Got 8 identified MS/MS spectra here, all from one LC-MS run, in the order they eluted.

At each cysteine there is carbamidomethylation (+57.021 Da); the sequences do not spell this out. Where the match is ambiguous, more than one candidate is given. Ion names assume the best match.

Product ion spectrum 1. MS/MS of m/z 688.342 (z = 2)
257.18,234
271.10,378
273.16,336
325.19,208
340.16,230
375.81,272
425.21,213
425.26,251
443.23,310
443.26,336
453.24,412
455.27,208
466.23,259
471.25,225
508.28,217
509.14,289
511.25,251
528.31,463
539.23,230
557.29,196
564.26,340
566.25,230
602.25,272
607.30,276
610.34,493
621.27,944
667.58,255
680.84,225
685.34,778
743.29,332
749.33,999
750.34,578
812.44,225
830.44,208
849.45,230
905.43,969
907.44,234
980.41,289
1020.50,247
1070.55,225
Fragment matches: 564.26 y4 | 621.27 y5 +G | 749.33 y7 +GA | 905.43 y9 +GV | 471.25 b5 | 812.44 b10 | 685.34 y7-CH4SO | 340.16 b4-H2O | 453.24 b5-H2O | 511.25 b6-NH3
ID: AGQTLGVGAGQM[+15.9949]NR
Conf.: 90%

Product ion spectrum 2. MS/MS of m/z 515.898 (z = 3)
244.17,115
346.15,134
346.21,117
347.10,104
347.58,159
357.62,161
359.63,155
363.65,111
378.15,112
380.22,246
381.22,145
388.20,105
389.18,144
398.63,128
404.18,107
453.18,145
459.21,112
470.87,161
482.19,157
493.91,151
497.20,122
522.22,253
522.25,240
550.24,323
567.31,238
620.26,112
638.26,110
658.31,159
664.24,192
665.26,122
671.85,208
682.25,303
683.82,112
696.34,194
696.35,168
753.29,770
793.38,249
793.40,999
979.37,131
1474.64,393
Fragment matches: 244.17 y2 +PK | 381.22 y3 +H | 567.31 y4 +W | 793.40 y6 +PE | 1474.64 y11 | 347.10 b3 +ACD | 638.26 b5 +KY | 753.29 b6 +D | 388.20 y6-H2O²⁺ | 522.22 int(DKYD) | 550.24 int(PEWH)
ID: ACDKYDPEWHPK
Conf.: 99%

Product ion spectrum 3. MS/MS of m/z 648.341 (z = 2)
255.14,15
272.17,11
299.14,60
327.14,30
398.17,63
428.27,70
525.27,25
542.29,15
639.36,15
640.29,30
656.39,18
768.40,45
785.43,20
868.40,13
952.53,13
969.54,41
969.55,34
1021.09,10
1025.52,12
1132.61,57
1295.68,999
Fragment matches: 272.17 y2 +PR | 428.27 y3 +R | 656.39 y5 +ID | 785.43 y6 +E | 969.55 y8 +AL | 1132.61 y9 +Y | 327.14 b2 +YY | 398.17 b3 +A | 640.29 b5 +LE | 868.40 b7 +ID | 255.14 y2-NH3 | 639.36 y5-NH3 | 768.40 y6-NH3 | 952.53 y8-NH3 | 299.14 a2 | 1295.68 parent
ID: YYALEIDRPR
Conf.: 99%

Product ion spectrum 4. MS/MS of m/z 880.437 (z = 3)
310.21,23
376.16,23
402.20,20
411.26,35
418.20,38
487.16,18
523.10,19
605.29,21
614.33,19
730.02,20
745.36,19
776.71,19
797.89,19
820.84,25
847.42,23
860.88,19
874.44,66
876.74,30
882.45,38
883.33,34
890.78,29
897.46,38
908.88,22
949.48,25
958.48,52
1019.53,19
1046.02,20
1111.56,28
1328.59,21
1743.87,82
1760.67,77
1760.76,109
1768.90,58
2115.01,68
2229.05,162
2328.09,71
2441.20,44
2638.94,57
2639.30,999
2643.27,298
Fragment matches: 418.20 y3 +NER | 1768.90 y16 | 949.48 y17²⁺ +E | 2115.01 y19 +GC | 2229.05 y20 +N | 2328.09 y21 +V | 776.71 y21³⁺ | 2441.20 y22 +I | 411.26 b4 | 1111.56 b21²⁺ | 797.89 b15-NH3²⁺ | 874.44 parent-H2O³⁺ | 2639.30 parent | 310.21 int(PIV)
ID: TPIVNGCEFRPGLAVSSAHIDNER
Conf.: 90%

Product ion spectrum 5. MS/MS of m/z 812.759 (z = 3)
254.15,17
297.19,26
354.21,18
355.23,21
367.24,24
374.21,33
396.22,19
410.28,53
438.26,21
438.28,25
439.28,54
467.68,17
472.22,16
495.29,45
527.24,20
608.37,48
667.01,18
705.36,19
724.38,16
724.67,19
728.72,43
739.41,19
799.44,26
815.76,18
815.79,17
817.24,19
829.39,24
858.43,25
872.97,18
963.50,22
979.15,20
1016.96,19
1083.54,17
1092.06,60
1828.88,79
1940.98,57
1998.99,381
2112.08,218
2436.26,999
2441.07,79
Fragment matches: 374.21 y4 | 1828.88 y16 | 1998.99 y18 +GI | 2112.08 y19 +L | 1092.06 y20²⁺ +A | 254.15 b3 +GPV | 495.29 b6 +ALG | 608.37 b7 +I | 472.22 y5-NH3 | 1083.54 y20-NH3²⁺ | 2436.26 parent | 355.23 int(ALGI)
ID: GPVALGIDYSHRPLTEQLDAGAR
Conf.: 90%

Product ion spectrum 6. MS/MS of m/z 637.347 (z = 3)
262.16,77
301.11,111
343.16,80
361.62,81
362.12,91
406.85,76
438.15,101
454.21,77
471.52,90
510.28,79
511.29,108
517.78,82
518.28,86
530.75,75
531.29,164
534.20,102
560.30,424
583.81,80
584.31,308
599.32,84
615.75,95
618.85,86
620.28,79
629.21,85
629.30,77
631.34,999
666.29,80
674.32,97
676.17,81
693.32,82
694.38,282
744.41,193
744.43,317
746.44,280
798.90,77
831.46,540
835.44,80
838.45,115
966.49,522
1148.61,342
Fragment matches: 560.30 y6 | 631.34 y7 +A | 744.43 y8 +I | 831.46 y9 +S | 694.38 b7 | 838.45 b9 +SG | 966.49 b10 +Q | 583.81 b12²⁺ +IS | 531.29 b11-H2O²⁺ | 1148.61 b12-H2O | 301.11 int(ADGG) | 343.16 int(DGGI)
ID: SGSLVHISGQISIAADGGIK
Conf.: 90%

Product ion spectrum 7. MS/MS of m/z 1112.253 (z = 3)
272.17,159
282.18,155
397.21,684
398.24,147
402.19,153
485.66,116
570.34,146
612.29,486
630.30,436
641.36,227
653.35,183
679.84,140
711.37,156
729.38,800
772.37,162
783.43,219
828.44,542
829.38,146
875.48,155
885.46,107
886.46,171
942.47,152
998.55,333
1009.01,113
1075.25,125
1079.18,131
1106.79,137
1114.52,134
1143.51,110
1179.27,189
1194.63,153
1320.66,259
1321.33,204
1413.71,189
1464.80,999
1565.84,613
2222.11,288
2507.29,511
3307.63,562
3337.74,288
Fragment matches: 272.17 y2 +PR | 570.34 y5 +GQI | 1464.80 y15 | 1565.84 y16 +T | 783.43 y16²⁺ | 875.48 y18²⁺ +AI | 2507.29 y26 | 630.30 b7 | 729.38 b8 +V | 828.44 b9 +V | 885.46 b10 +G | 998.55 b11 +I | 612.29 b7-H2O | 711.37 b8-H2O
ID: STAEVAAVVGICAAEGVAITPQGGNTGLVAGQIPR
Conf.: 90%

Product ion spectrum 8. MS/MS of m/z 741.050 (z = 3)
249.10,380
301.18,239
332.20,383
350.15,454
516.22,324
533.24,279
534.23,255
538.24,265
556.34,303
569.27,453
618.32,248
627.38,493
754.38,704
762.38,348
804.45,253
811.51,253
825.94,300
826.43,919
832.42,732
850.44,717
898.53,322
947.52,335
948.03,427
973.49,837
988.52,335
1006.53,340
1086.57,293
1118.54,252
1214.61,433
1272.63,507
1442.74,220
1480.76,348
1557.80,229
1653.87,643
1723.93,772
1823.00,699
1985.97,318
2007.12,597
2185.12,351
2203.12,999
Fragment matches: 618.32 y5 | 826.43 y7 +AH | 973.49 y8 +F | 1086.57 y9 +I | 1272.63 y11 +GE | 1442.74 y13 +AV | 569.27 b5 | 850.44 b8 +PLA | 1006.53 b10 +VG | 249.10 b2-NH3 | 350.15 b3-NH3 | 762.38 b7-NH3 | 832.42 b8-H2O | 988.52 b10-H2O | 1118.54 b11-NH3 | 1985.97 b18-H2O | 332.20 int(IFA) | 538.24 int(HVWD)
ID: QHTTTPLAVGEIFAHVWDAK
Conf.: 90%

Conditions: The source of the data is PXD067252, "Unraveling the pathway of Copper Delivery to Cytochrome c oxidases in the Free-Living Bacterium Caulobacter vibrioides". The sample was obtained from Caulobacter vibrioides NA1000. The sample: strain: NA1000; material: whole cells. The peptides result from digestion with trypsin. MS instrument: timsTOF Pro.